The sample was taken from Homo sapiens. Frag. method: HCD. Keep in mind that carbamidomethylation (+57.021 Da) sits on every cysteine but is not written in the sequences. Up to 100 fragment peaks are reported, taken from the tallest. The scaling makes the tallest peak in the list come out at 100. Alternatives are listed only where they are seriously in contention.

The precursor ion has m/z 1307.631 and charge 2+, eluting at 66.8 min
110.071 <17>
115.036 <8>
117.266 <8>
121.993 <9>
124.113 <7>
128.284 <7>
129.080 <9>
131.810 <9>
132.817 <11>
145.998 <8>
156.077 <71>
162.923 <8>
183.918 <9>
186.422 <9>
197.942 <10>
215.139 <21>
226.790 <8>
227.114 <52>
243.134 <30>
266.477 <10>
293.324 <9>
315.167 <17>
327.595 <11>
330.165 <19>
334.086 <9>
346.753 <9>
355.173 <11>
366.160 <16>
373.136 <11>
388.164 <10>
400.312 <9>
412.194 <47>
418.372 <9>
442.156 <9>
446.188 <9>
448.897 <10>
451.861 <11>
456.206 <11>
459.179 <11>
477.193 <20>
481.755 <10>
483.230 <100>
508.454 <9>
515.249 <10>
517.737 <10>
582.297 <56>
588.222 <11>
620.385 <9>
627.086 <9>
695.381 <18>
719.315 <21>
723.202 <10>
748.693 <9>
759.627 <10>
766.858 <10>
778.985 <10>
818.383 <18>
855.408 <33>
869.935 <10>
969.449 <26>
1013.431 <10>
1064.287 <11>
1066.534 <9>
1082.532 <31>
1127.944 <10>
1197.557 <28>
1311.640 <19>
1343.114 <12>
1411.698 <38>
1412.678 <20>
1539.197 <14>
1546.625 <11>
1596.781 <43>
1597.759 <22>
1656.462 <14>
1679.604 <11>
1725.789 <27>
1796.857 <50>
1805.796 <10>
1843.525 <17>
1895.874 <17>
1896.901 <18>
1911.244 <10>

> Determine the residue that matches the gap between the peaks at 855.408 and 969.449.
The distance between the peaks is 114.041, which fits the residue mass of asparagine (N), 114.043.

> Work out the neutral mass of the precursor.
(m/z − 1.00728) × 2 = 2613.247 Da.

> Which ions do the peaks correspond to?
y1+ = 156.077 | y2+ = 227.114 | y3+ = 355.173 | y4+ = 412.194 | y5+ = 483.230 | y6+ = 582.297 | y7+ = 695.381 | y8+ = 855.408 | y9+ = 969.449 | y10+ = 1082.532 | y11+ = 1197.557 | y13+ = 1411.698 | y15+ = 1596.781 | y16+ = 1725.789 | y17+ = 1796.857 | b2+ = 243.134 | b3+ = 330.165 | b7+ = 719.315 | b8+ = 818.383 | a2+ = 215.139 | int SQV = 315.167 | int LNC = 388.164 | imm. H = 110.071

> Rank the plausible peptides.
#1 IESSSSQVAEGQTLDLNCLVAGQAH (prob. 90%)

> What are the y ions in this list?
y1, y2, y3, y4, y5, y6, y7, y8, y9, y10, y11, y13, y15, y16 and y17.

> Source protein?
Basement membrane-specific heparan sulfate proteoglycan core protein (HSPG2, P98160), residues 2441 to 2465.